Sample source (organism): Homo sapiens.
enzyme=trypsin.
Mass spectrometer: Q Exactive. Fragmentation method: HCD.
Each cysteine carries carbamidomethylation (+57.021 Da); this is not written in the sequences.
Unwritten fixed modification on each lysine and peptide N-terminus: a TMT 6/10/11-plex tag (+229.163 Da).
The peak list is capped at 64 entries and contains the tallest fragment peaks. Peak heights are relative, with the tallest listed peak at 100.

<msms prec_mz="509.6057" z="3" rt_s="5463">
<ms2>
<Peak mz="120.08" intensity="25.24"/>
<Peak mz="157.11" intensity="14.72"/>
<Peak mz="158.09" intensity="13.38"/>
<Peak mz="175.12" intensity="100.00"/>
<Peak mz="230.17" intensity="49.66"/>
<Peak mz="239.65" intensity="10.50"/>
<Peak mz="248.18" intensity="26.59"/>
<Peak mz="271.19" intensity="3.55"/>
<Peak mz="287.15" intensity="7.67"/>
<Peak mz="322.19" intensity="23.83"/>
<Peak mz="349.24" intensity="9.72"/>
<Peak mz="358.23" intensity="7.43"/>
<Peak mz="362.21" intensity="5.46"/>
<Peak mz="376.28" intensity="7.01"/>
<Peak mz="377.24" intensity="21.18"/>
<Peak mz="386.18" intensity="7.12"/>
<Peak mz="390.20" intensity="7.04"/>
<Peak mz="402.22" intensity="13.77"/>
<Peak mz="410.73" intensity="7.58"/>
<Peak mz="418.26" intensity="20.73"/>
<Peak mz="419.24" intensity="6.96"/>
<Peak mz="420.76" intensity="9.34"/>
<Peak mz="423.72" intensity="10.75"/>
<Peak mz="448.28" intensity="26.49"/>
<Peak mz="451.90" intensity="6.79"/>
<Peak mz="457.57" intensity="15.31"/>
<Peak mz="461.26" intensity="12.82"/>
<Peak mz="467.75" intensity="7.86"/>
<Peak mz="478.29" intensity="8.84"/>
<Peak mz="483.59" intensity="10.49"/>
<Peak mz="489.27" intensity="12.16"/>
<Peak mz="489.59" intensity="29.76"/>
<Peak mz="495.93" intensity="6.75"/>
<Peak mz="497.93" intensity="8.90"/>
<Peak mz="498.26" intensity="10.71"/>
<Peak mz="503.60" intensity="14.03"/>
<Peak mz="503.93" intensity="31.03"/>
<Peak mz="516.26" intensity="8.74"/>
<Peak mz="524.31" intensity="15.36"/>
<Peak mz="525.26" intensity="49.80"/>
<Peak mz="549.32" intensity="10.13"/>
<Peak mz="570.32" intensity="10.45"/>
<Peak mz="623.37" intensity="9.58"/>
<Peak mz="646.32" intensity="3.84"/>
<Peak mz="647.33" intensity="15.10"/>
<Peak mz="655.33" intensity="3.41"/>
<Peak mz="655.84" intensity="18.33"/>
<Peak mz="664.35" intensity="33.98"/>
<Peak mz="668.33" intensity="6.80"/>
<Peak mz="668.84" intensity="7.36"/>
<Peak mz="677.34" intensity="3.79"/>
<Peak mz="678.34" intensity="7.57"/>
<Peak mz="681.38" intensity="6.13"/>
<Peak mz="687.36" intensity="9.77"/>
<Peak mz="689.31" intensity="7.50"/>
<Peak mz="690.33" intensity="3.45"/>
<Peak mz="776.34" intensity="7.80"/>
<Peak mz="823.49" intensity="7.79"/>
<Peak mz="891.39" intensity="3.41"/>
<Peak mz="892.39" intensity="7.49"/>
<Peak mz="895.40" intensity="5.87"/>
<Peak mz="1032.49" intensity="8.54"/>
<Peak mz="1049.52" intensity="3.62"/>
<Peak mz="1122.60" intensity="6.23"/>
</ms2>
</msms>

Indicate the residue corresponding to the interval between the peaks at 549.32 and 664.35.
Gap of 115.03 observed, consistent with residue mass 115.03 for aspartate (D).

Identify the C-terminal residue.
That is arginine (R).

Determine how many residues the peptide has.
10 residues long.

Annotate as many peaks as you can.
120.08 -> immonium F, 157.11 -> y1-H2O, 158.09 -> y1-NH3, 175.12 -> y1, 230.17 -> intact tag, 239.65 -> y3++, 349.24 -> a1, 377.24 -> b1, 386.18 -> int DRN, 402.22 -> b5-NH3++, 410.73 -> b5++, 423.72 -> y6-NH3++, 448.28 -> b2, 461.26 -> y3-NH3, 467.75 -> b6++, 478.29 -> y3, 503.60 -> parent-H2O+++, 503.93 -> parent-NH3+++, 516.26 -> b7-H2O++, 525.26 -> b7++, 549.32 -> b3, 664.35 -> b4, 668.33 -> b9-NH3++, 668.84 -> b9-NH3++ isotope, 690.33 -> y5-NH3, 1032.49 -> b7-NH3, 1049.52 -> b7

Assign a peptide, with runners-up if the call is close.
{"FATDRNDFRR": "almost certain"}

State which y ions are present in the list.
y1 and y3.

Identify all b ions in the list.
b1, b2, b3, b4, b5, b6 and b7.

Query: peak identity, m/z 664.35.
m/z 664.35 = b4; the first 4 residues (FATD), charge 1+.

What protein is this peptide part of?
Mitochondrial import receptor subunit TOM6 homolog (TOMM6, Q96B49), residues 34 to 43.